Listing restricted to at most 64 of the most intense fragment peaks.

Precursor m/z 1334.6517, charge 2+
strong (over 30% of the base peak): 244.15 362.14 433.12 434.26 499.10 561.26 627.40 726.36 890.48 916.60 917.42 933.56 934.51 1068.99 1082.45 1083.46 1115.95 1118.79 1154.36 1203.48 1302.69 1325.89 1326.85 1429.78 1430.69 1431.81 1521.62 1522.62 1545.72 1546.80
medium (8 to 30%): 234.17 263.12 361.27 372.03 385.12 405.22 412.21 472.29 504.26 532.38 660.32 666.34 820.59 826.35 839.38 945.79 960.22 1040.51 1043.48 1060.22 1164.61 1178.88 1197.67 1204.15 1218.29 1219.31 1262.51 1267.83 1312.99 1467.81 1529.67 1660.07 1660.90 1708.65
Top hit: FDVAVGANDAYGQYDENLVQRVPK, probability 0.99
Mods: none
Chemical formula: C118H178N32O39
Calculated monoisotopic mass: 2667.2929 Da
Precursor error: -1.5 ppm
Intensity explained: 49%
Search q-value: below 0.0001
Order taken from the database: F1-D2, N8-D9, G12-Y14, E16-N17, R21-V22, P23-K24
Fragment assignments: 244.15 is y2; 499.10 is y4; 627.40 is y5; 726.36 is y6; 839.38 is y7; 1082.45 is y9; 1197.67 is y10; 1545.72 is y13; 1708.65 is y14; 890.48 is y15(2+); 1040.51 is y18(2+); 1068.99 is y19(2+); 1118.79 is y20(2+); 1203.48 is y22(2+); 263.12 is b2; 362.14 is b3; 433.12 is b4; 532.38 is b5; 660.32 is b7; 405.22 is a4; 504.26 is a5; 561.26 is a6; 1325.89 is p-H2O(2+); 1083.46 is y9 iso1; 1546.80 is y13 iso1

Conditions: Proteins were cut into peptides with trypsin. Precursors were fragmented using HCD; instrument: Orbitrap Fusion. Low-resolution MS/MS; allow 0.5 m/z on fragment masses.